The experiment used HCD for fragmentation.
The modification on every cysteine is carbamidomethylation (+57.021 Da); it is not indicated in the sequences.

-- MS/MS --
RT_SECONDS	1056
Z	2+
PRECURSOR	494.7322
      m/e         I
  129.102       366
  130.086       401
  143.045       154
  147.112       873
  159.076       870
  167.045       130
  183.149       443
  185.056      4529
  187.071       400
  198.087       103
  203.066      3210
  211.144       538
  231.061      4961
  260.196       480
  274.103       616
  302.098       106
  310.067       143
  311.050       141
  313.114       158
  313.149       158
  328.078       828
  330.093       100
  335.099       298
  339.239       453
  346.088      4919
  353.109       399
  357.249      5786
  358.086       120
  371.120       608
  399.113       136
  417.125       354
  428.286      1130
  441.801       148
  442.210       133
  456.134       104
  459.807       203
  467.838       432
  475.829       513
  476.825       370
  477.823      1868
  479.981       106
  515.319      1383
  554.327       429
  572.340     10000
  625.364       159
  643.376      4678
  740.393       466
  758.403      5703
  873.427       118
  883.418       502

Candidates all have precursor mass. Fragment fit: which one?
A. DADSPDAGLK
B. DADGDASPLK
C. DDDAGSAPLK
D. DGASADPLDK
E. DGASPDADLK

C: DDDAGSAPLK.

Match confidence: very strong, 99%
Ion assignments: [(129.102, "y1-H2O"), (130.086, "y1-NH3"), (147.112, "y1"), (159.076, "int. SA"), (183.149, "int. PL-CO"), (187.071, "int. DA"), (203.066, "a2"), (211.144, "int. PL"), (231.061, "b2"), (260.196, "y2"), (302.098, "int. DDA"), (313.149, "int. GSAP"), (328.078, "b3-H2O"), (339.239, "y3-H2O"), (346.088, "b3"), (357.249, "y3"), (399.113, "b4-H2O"), (417.125, "b4"), (428.286, "y4"), (456.134, "b5-H2O"), (515.319, "y5"), (554.327, "y6-H2O"), (572.340, "y6"), (625.364, "y7-H2O"), (643.376, "y7"), (740.393, "y8-H2O"), (758.403, "y8"), (873.427, "y9")]